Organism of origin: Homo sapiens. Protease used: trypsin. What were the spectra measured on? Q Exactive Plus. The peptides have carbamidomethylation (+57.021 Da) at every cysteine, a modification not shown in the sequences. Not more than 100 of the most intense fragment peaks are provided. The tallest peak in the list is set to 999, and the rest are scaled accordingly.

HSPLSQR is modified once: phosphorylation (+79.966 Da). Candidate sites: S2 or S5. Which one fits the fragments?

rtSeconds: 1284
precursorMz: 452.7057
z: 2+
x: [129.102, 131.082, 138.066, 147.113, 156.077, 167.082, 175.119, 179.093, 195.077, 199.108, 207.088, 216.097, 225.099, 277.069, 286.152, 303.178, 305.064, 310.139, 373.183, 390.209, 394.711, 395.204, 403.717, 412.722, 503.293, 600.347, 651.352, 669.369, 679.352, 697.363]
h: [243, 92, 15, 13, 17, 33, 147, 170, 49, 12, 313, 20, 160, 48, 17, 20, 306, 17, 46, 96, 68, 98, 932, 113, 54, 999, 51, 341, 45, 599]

Judged by b2 at 305.064, y3 at 390.209 and y5 at 600.347, the fit is to S2 and not to S5. Site = S2; peptide = HS(ph)PLSQR.

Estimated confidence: very high, 99%
Marked peaks:
m/z 175.119: y1
m/z 207.088: b2-H3PO4
m/z 216.097: int SQ
m/z 277.069: a2
m/z 286.152: y2-NH3
m/z 303.178: y2
m/z 305.064: b2
m/z 373.183: y3-NH3
m/z 390.209: y3
m/z 403.717: precursor-H3PO4++
m/z 503.293: y4
m/z 600.347: y5
m/z 669.369: y6-H3PO4